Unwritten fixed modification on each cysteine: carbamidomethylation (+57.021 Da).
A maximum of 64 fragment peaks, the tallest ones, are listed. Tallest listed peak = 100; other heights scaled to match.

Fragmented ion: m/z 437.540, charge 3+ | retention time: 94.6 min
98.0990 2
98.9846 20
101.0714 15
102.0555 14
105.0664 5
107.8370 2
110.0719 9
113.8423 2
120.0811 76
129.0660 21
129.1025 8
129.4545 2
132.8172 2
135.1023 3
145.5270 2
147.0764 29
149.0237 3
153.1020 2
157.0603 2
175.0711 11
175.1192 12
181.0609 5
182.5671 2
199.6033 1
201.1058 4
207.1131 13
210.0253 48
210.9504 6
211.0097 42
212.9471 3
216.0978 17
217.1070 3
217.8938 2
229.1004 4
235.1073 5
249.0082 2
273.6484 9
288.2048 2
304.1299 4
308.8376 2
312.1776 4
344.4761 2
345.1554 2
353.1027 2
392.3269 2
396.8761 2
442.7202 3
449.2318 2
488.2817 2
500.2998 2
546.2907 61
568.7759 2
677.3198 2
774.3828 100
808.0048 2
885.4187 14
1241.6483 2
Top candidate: SSFSQPMPHHR
Match confidence: firm, 99%
Modified residues: none
Backbone bonds with an ion: 6 of 10
Protein: Uncharacterized aminotransferase jhp_0673 (jhp_0673, Q9ZLA7)
Species: Helicobacter pylori
Precursor neutral mass: 1309.598 Da
Residues whose order the peaks leave open: F3-Q5, P6-M7
Marked peaks: 175.1192 y(1) | 312.1776 y(2) | 449.2318 y(3) | 546.2907 y(4) | 273.6484 y(4)²⁺ | 774.3828 y(6) | 568.7759 y(9)²⁺ | 175.0711 b(2) | 885.4187 y(7)-NH3 | 157.0603 b(2)-H2O | 304.1299 b(3)-H2O | 147.0764 a(2) | 201.1058 int(PM-CO) | 207.1131 int(SF-CO) | 216.0978 int(SQ) | 229.1004 int(PM) | 235.1073 int(SF) | 101.0714 imm. Q | 110.0719 imm. H | 120.0811 imm. F

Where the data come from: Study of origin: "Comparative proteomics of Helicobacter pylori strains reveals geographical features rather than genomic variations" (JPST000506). Experimental condition: organism: Helicobacter pylori. The protein sample was treated with trypsin for digestion.